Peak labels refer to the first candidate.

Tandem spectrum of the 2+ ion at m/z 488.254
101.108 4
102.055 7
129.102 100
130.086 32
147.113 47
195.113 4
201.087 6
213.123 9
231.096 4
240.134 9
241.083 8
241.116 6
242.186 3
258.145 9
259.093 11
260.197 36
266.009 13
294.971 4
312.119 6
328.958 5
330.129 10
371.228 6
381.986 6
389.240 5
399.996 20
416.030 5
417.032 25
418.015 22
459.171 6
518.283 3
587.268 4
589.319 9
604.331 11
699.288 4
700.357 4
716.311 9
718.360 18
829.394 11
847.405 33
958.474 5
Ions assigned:
- y1, 147.11
- y2, 260.20
- y3, 389.24
- y4, 518.28
- y5, 589.32
- y6, 718.36
- y7, 847.41
- b2, 258.15
- b5, 587.27
- b6, 716.31
- b7, 829.39
- y1-18, 129.10
- y1-17, 130.09
- y2-18, 242.19
- y3-18, 371.23
- y6-18, 700.36
- b2-18, 240.13
- b2-17, 241.12
- b6-17, 699.29
- a1, 101.11
- internal-EA, 201.09
- internal-EE-28, 231.10
- internal-EE-18, 241.08
- internal-EE, 259.09
- internal-EEA-18, 312.12
- internal-EEA, 330.13
- internal-EEAE, 459.17
- imm. E, 102.06
Best candidate: KEEAEELK
Probability: 99%
Modified residues: none | Calculated mass: 974.4920 Da | Backbone bonds with an ion: 7 of 7 | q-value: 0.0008 | Organism: Bacillus subtilis | Specificity: one end was not made by the enzyme | Order not fixed by the main ion series: none

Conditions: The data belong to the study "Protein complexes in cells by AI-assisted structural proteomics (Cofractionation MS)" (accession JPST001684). The sample derives from Bacillus subtilis subsp. subtilis str. 168. Recorded for this sample: strain: 168. Proteins were subjected to digestion with trypsin. The spectra were recorded on Q Exactive.